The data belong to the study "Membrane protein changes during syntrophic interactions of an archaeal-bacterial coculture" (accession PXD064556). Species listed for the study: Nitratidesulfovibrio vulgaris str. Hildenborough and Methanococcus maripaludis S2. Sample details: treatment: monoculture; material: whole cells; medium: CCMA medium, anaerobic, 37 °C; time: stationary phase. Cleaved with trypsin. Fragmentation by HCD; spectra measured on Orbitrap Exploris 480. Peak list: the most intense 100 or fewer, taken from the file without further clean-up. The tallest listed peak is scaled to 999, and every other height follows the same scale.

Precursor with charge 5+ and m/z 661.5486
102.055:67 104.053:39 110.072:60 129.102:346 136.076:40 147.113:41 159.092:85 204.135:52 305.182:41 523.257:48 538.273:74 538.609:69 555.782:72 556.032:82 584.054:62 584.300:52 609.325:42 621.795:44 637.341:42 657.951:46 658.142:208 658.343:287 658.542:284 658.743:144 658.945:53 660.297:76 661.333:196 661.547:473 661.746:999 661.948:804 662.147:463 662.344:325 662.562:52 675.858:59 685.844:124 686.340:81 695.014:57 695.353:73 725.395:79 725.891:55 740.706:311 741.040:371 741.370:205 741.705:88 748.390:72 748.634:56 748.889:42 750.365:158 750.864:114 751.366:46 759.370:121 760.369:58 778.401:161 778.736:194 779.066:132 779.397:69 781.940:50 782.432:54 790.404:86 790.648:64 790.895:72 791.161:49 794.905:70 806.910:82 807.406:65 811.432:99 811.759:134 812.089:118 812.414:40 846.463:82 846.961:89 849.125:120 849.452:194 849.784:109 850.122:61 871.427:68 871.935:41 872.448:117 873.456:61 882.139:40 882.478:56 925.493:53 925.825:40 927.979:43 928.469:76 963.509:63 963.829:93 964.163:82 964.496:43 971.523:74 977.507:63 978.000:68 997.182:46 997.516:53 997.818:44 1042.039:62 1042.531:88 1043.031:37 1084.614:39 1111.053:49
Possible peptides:
#1 KWTDEVLVLHEVLEIEKERAEAYSMTGK, 0.99
PTMs: none | Chemical formula: C147H235N37O47S | Monoisotopic mass: 3302.6857 Da | Mass error: +6.3 ppm | Share of listed intensity explained: 75% | Backbone bonds with an ion: 19 of 27 | From protein: A-type ATP synthase subunit I (atpI, Q6LYF2) | Location: 276-303 | Organism: Methanococcus maripaludis | Neutral mass: 3302.707 Da | Stretches of unproven order: K1-W2, D4-E5, E18-Y23, S24-M25
Fragment annotation:
102.055	immonium E
104.053	immonium M
110.072	immonium H
129.102	y1-H2O
136.076	immonium Y
147.113	y1
159.092	immonium W
204.135	y2
305.182	y3
523.257	y5
538.273	y14^3+
538.609	y14^3+ 13C
621.795	y11^2+
657.951	parent-H2O^5+
658.142	parent-NH3^5+
658.343	parent-NH3^5+ 13C
658.542	parent-NH3^5+ 13C2
658.743	parent-NH3^5+ 13C3
661.547	parent^5+
661.746	parent^5+ 13C
661.948	parent^5+ 13C2
662.147	parent^5+ 13C3
675.858	b11^2+
685.844	y12^2+
686.340	y12^2+ 13C
695.014	y18^3+
695.353	y18^3+ 13C
725.395	b12^2+
725.891	b12^2+ 13C
740.706	y19^3+
741.040	y19^3+ 13C
741.370	y19^3+ 13C2
741.705	y19^3+ 13C3
750.365	y13^2+
750.864	y13^2+ 13C
751.366	y13^2+ 13C2
759.370	b6
760.369	b6 13C
778.401	y20^3+
778.736	y20^3+ 13C
779.066	y20^3+ 13C2
779.397	y20^3+ 13C3
781.940	b13^2+
806.910	y14^2+
807.406	y14^2+ 13C
811.432	y21^3+
846.463	b14^2+
846.961	b14^2+ 13C
849.125	y22^3+
871.427	y15^2+
871.935	y15^2+ 13C
872.448	b7
873.456	b7 13C
882.139	y23^3+
882.478	y23^3+ 13C
927.979	y16^2+
963.509	y25^3+
971.523	b8
977.507	y17^2+
978.000	y17^2+ 13C
997.182	y26^3+
997.516	y26^3+ 13C
1042.039	y18^2+
1084.614	b9